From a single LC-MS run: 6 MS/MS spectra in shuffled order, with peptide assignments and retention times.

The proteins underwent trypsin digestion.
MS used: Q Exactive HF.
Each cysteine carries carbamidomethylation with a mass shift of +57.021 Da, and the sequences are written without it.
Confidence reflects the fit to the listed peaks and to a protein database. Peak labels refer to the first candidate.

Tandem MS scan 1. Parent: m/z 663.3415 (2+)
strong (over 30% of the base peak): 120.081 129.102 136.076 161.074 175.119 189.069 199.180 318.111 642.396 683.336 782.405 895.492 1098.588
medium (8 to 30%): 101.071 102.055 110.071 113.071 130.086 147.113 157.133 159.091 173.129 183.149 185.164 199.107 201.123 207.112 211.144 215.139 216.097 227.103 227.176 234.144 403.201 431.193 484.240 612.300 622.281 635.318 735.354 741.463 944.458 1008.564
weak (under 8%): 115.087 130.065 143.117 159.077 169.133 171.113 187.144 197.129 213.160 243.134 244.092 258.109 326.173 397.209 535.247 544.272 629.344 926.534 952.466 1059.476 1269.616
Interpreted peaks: 147.113 = y1 +K | 234.144 = y2 +S | 397.209 = y3 +Y | 484.240 = y4 +S | 612.300 = y5 +Q | 683.336 = y6 +A | 782.405 = y7 +V | 895.492 = y8 +L | 1008.564 = y9 +L | 189.069 = b2 +GM | 318.111 = b3 +E | 431.193 = b4 +L | 544.272 = b5 +L | 129.102 = y1-H2O | 130.086 = y1-NH3 | 161.074 = a2 | 403.201 = a4 | 101.071 = Q immonium | 102.055 = E immonium | 136.076 = Y immonium
Suggested sequence: GMELLVAQSYSK
Reliability: high
Recorded at 46.1 min

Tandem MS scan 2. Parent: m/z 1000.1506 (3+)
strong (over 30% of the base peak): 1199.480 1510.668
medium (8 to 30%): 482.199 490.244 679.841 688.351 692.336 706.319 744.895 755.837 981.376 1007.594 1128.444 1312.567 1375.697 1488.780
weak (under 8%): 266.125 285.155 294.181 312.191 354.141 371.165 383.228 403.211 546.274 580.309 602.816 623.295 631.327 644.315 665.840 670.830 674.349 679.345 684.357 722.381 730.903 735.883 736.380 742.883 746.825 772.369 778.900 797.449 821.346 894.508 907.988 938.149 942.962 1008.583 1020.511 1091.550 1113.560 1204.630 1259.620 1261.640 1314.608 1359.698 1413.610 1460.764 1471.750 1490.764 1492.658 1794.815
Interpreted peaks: 403.211 = y3 +PMR | 490.244 = y4 +S | 706.319 = y6 +TD | 821.346 = y7 +D | 981.376 = y8 +C | 1128.444 = y9 +F | 1199.480 = y10 +A | 1312.567 = y11 +I | 1413.610 = y12 +T | 1510.668 = y13 +P | 755.837 = y13++ | 1794.815 = y16 +GNI | 354.141 = b3 +TDH | 482.199 = b4 +Q | 692.336 = b6 +PI | 1020.511 = b9 +KEA | 1091.550 = b10 +A | 546.274 = b10++ | 1204.630 = b11 +L | 602.816 = b11++ | 631.327 = b12++ +G | 1375.697 = b13 +N | 688.351 = b13++ | 1488.780 = b14 +I | 744.895 = b14++ | 1492.658 = y13-H2O | 746.825 = y13-H2O++ | 679.345 = b13-H2O++ | 679.841 = b13-NH3++ | 1471.750 = b14-NH3 | 735.883 = b14-H2O++ | 736.380 = b14-NH3++ | 266.125 = internal HQ | 285.155 = internal LGN | 294.181 = internal IPT-H2O | 312.191 = internal IPT | 383.228 = internal PTIA
Suggested sequence: TDHQPIKEAALGNIPTIAFCDTDSPMR
Reliability: high
Recorded at 53.7 min

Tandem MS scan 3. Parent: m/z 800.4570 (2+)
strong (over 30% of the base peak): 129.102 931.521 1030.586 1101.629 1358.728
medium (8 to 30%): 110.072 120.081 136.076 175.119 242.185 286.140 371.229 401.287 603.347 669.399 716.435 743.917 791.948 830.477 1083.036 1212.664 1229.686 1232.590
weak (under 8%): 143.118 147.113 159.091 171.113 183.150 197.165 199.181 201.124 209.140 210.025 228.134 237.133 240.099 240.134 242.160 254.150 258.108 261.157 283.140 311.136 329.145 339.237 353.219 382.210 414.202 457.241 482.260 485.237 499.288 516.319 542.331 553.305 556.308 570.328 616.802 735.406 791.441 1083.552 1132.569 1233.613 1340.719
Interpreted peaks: 175.119 = y1 +R | 401.287 = y3 +LL | 516.319 = y4 +D | 603.347 = y5 +S | 716.435 = y6 +L | 830.477 = y7 +N | 1030.586 = y9 +IS | 1101.629 = y10 +A | 1229.686 = y11 +Q | 1358.728 = y12 +E | 743.917 = y13++ +K | 242.185 = b2 +IK | 371.229 = b3 +E | 499.288 = b4 +Q | 570.328 = b5 +A | 1212.664 = y11-NH3 | 1340.719 = y12-H2O | 735.406 = y13-NH3++ | 353.219 = b3-H2O | 482.260 = b4-NH3 | 553.305 = b5-NH3 | 542.331 = a5 | 791.948 = p-NH3++ | 201.124 = internal IS | 228.134 = internal NL | 240.099 = internal EQ-H2O | 258.108 = internal EQ | 311.136 = internal EQA-H2O | 329.145 = internal EQA | 457.241 = internal KEQA
Suggested sequence: IKEQAISNLSDLLR
Reliability: high
Recorded at 48.9 min

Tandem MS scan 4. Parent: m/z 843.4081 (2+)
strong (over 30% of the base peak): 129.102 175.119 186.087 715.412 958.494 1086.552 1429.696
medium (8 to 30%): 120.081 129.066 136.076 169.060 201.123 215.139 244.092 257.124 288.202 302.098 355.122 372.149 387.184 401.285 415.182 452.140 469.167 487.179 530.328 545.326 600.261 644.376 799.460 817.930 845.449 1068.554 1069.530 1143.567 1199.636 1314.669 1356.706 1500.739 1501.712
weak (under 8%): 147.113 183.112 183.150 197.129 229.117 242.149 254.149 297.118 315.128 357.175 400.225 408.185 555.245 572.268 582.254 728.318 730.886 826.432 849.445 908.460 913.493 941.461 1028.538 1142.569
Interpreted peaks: 175.119 = y1 +R | 288.202 = y2 +L | 401.285 = y3 +L | 530.328 = y4 +E | 644.376 = y5 +N | 715.412 = y6 +A | 958.494 = y8 +NE | 1086.552 = y9 +Q | 1199.636 = y10 +I | 1314.669 = y11 +D | 1429.696 = y12 +D | 1500.739 = y13 +A | 186.087 = b2 +GQ | 257.124 = b3 +A | 372.149 = b4 +D | 487.179 = b5 +D | 600.261 = b6 +I | 728.318 = b7 +Q | 826.432 = y7-H2O | 941.461 = y8-NH3 | 1068.554 = y9-H2O | 1069.530 = y9-NH3 | 169.060 = b2-NH3 | 355.122 = b4-NH3 | 469.167 = b5-H2O | 582.254 = b6-H2O | 572.268 = a6 | 201.123 = internal DI-CO | 229.117 = internal DI | 242.149 = internal IQ | 244.092 = internal NE | 302.098 = internal ADD | 315.128 = internal QAD | 357.175 = internal DIQ | 415.182 = internal ADDI
Suggested sequence: GQADDIQNEANELLR
Reliability: high
Recorded at 52.7 min

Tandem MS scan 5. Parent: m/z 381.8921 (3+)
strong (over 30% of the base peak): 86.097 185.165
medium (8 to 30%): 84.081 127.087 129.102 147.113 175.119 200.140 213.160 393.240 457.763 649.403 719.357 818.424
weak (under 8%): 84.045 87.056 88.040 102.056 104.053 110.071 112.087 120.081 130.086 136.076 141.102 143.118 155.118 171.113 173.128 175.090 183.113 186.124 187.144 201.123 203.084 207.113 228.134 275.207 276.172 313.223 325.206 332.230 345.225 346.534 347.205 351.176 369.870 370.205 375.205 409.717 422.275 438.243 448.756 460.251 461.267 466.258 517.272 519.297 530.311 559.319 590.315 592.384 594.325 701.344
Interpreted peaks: 147.113 = y1 +K | 275.207 = y2 +K | 332.230 = y3 +G | 461.267 = y4 +E | 590.315 = y5 +E | 719.357 = y6 +E | 818.424 = y7 +V | 409.717 = y7++ | 466.258 = y8++ +L | 213.160 = b2 +LV | 129.102 = y1-H2O | 130.086 = y1-NH3 | 701.344 = y6-H2O | 351.176 = y6-H2O++ | 185.165 = a2 | 186.124 = internal GK | 84.045 = E-H2O immonium | 84.081 = K-NH3 immonium | 86.097 = L/I immonium | 102.056 = E immonium
Suggested sequence: LVLVEEEGKK
Reliability: high
Recorded at 22.2 min

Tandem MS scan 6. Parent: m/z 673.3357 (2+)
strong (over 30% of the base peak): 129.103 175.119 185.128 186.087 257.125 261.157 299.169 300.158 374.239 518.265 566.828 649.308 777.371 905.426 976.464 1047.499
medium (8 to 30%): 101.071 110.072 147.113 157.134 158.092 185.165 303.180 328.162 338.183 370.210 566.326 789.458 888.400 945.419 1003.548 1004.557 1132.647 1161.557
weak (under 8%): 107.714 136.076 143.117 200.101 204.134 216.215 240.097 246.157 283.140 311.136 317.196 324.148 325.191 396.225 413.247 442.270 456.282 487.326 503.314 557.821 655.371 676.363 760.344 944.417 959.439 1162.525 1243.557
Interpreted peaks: 175.119 = y1 +R | 246.157 = y2 +A | 317.196 = y3 +A | 649.308 = y6 +M(+15.99)AN | 777.371 = y7 +Q | 905.426 = y8 +Q | 976.464 = y9 +A | 1047.499 = y10 +A | 1161.557 = y11 +N | 185.128 = b2 +IA | 299.169 = b3 +N | 370.210 = b4 +A | 158.092 = y1-NH3 | 760.344 = y7-NH3 | 888.400 = y8-NH3 | 959.439 = y9-NH3 | 157.134 = a2 | 186.087 = internal AN | 200.101 = internal AQ | 257.125 = internal QQ | 328.162 = internal AQQ | 101.071 = Q immonium
Suggested sequence: IANAAQQM(+15.99)ANAAR
Reliability: high
Recorded at 23.2 min